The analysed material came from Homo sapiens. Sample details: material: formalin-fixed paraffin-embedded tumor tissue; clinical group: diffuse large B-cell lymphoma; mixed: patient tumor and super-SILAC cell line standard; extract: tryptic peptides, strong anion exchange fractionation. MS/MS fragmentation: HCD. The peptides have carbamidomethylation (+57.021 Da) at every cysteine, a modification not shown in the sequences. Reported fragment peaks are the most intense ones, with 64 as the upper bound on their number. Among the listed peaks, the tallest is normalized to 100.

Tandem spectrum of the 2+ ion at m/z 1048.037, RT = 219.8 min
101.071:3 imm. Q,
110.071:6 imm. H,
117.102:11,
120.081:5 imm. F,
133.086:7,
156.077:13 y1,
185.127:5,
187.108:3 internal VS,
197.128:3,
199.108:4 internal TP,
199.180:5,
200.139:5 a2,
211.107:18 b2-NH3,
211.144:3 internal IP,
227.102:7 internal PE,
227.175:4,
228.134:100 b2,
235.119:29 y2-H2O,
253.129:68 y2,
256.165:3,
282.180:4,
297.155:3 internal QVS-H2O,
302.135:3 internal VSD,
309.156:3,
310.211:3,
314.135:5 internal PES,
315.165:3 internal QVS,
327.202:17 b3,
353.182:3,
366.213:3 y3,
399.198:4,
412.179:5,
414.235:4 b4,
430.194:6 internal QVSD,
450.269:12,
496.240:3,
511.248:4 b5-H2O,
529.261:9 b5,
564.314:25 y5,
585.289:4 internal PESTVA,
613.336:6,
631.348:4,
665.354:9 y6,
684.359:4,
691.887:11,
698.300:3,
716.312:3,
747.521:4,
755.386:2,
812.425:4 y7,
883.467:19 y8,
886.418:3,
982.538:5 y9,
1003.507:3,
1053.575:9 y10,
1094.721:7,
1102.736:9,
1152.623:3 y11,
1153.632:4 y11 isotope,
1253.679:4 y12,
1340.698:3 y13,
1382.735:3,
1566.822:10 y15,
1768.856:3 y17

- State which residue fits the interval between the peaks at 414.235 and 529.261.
  Here the gap is 115.026, a match for aspartate (D) with its residue mass of 115.027.

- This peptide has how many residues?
  20 residues long.

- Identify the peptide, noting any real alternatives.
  {"VQVSDPESTVAVAFTPTIPH": "99%"}

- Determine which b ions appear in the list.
  b2, b3, b4 and b5.